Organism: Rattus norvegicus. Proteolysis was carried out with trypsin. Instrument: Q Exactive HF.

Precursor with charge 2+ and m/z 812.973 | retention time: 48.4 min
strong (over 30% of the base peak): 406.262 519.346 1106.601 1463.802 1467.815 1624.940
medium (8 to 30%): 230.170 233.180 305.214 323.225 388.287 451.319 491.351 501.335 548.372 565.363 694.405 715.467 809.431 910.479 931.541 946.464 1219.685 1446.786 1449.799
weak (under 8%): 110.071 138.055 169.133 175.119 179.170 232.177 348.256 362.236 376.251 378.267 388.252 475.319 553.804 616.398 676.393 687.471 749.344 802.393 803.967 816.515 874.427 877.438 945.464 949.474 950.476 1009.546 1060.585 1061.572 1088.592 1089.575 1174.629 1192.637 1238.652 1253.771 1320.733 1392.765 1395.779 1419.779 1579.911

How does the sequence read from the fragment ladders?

Precursor m/z 812.973 at 2+ works out to 1623.931 Da neutral mass.

Take water plus a proton (19.018) as the start and read the y series from the C-terminus:
y1 451.319: +432.301 = K(+304.21)
y2 565.363: +114.044 = N
y3 694.405: +129.042 = E
y4 809.431: +115.026 = D
y5 910.479: +101.048 = T
y6 1009.546: +99.067 = V
y7 1106.601: +97.055 = P
y8 1219.685: +113.084 = L/I
MH+ minus the last y ion: 405.25 = T with the terminal +304.21

The b series is read from the N-terminus and starts from a proton (1.007):
b1 406.262: +405.255 = T with the terminal +304.21
b2 519.346: +113.084 = L/I
b3 616.398: +97.052 = P
b4 715.467: +99.069 = V
b5 816.515: +101.048 = T
b6 931.541: +115.026 = D
b7 1060.585: +129.044 = E
b8 1174.629: +114.044 = N
How far from the last b ion to MH+ minus water? 432.30 = K(+304.21)

Matched to [TMTpro]-TIPVTDENK[TMTpro], 1623.933 Da calc. The ladders do not distinguish L from I.

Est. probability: 99%
What each peak is: intact tag = 305.214; a_1+ = 378.267; b_1+ = 406.262; y_1+ = 451.319; a_2+ = 491.351; b_2-H2O+ = 501.335; b_2+ = 519.346; y_7++ = 553.804; y_2+ = 565.363; b_3+ = 616.398; y_3-H2O+ = 676.393; a_4+ = 687.471; y_3+ = 694.405; b_4+ = 715.467; p-H2O++ = 803.967; y_4+ = 809.431; b_5+ = 816.515; y_5+ = 910.479; b_6+ = 931.541; y_6+ = 1009.546; b_7+ = 1060.585; y_7-H2O+ = 1088.592; y_7-NH3+ = 1089.575; y_7+ = 1106.601; b_8+ = 1174.629; y_8+ = 1219.685; p+ = 1624.940